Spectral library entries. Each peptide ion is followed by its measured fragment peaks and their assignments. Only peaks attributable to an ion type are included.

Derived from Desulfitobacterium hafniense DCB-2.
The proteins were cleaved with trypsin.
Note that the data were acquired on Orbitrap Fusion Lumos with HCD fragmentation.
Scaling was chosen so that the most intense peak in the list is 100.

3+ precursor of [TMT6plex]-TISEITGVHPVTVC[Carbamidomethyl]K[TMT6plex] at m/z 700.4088
110.072|81% (imm H);
169.134|21% (int(PV-CO));
197.129|15% (int(PV));
230.171|21% (cleaved tag);
235.120|12% (int(HP));
280.168|5% (int(PVT-H2O));
298.179|5% (int(PVT));
331.221|7% (b1);
376.279|13% (y1);
526.304|13% (y7-H2O²⁺);
531.341|6% (b3);
536.313|33% (y2);
584.337|9% (b9²⁺);
635.380|21% (y3);
660.383|45% (b4);
736.429|57% (y4);
773.467|18% (b5);
835.498|16% (y5);
874.516|20% (b6);
903.542|5% (a7);
913.526|20% (b7-H2O);
931.537|73% (b7);
932.549|100% (y6);
1002.611|20% (a8);
1030.606|49% (b8);
1167.664|6% (b9)
Probability: 99%

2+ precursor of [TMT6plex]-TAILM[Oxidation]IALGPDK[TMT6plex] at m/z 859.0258
230.171|90% (cleaved tag);
303.225|14% (a1);
331.220|30% (b1);
374.262|14% (a2);
376.278|63% (y1);
402.257|100% (b2);
487.347|28% (a3);
515.342|70% (b3);
588.358|30% (y3);
628.427|41% (b4);
645.381|55% (y4);
711.465|36% (b5-CH4SO);
758.466|26% (y5);
824.549|18% (b6-CH4SO);
825.556|19% (b6-CH4SO M+1);
829.502|32% (y6);
942.590|17% (y7);
1025.626|15% (y8-CH4SO);
1026.622|16% (y8-CH4SO M+1)
Probability: 99%

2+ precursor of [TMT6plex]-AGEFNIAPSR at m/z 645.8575
120.081|13% (imm F);
158.093|12% (y1-NH3);
175.120|35% (y1);
185.093|7% (int(PS));
230.171|87% (cleaved tag);
245.126|10% (y2-NH3);
262.120|11% (int(FN));
273.214|13% (a1);
301.209|12% (b1);
342.179|41% (y3-NH3);
359.206|17% (y3);
413.216|10% (y4-NH3);
430.243|14% (y4);
459.280|13% (a3);
487.274|29% (b3);
606.348|8% (a4);
634.343|25% (b4);
720.391|20% (a5);
748.386|100% (b5);
804.440|15% (y7);
833.476|17% (a6);
861.471|27% (b6);
932.508|20% (b7);
990.505|20% (y9)
Probability: 99%

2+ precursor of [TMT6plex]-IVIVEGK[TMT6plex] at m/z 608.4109
185.166|4% (int(VI-CO));
213.161|4% (int(VI));
230.171|100% (cleaved tag);
315.261|31% (a1);
343.256|48% (b1);
376.278|14% (y1);
414.330|6% (a2);
433.300|31% (y2);
442.326|49% (b2);
527.415|4% (a3);
544.333|3% (y3-H2O);
555.410|31% (b3);
562.343|27% (y3);
654.479|14% (b4);
661.412|29% (y4);
774.496|25% (y5);
783.522|12% (b5);
873.566|33% (y6)
Probability: 99%

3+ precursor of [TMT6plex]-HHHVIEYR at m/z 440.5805
110.072|100% (imm H);
136.077|10% (imm Y);
158.094|13% (y1-NH3);
175.120|18% (y1);
185.166|7% (int(VI-CO));
209.141|18% (int(HV-CO));
213.161|5% (int(VI));
215.141|3% (int(IE-CO));
230.172|24% (cleaved tag);
237.136|9% (int(HV));
243.136|5% (int(IE));
247.132|5% (int(HH-CO));
275.127|3% (int(HH));
321.158|16% (y2-NH3);
321.180|8% (b3²⁺);
338.185|41% (y2);
339.238|12% (a1);
367.233|44% (b1);
408.725|3% (y6²⁺);
450.201|3% (y3-NH3);
467.228|7% (y3);
476.298|19% (a2);
504.293|44% (b2);
580.313|34% (y4);
641.353|3% (b3);
679.381|34% (y5);
816.440|8% (y6)
Probability: 99%

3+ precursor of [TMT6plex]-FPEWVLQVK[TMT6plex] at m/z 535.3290
120.081|18% (imm F);
159.092|55% (imm W);
230.171|80% (cleaved tag);
242.152|11% (int(LQ));
349.245|9% (a1);
376.278|100% (y1);
377.241|47% (b1);
475.347|78% (y2);
575.343|14% (a3);
586.379|26% (y3-NH3);
603.338|83% (b3);
603.407|48% (y3);
716.491|26% (y4);
761.423|36% (a4);
789.417|68% (b4);
860.489|10% (a5);
888.486|42% (b5)
Probability: 99%